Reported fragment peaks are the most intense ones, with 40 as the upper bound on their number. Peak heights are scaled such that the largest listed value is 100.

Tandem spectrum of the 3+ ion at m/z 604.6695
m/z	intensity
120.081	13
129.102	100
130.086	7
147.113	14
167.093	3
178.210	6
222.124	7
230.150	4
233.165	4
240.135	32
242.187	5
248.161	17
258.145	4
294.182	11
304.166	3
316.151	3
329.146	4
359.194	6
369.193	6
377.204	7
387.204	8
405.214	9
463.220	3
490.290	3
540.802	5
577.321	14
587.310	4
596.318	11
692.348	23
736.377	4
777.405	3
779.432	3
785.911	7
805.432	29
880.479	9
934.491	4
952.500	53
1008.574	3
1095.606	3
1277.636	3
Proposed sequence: unidentified
Precursor neutral mass: 1810.987 Da

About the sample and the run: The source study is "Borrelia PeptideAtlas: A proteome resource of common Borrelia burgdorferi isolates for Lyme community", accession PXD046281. The sample was sourced from Borreliella burgdorferi. Conditions of this sample: run type: fraction series; strain: B31-5A4; extract: total proteome, high pH reversed-phase fractionation; fraction: fraction 11.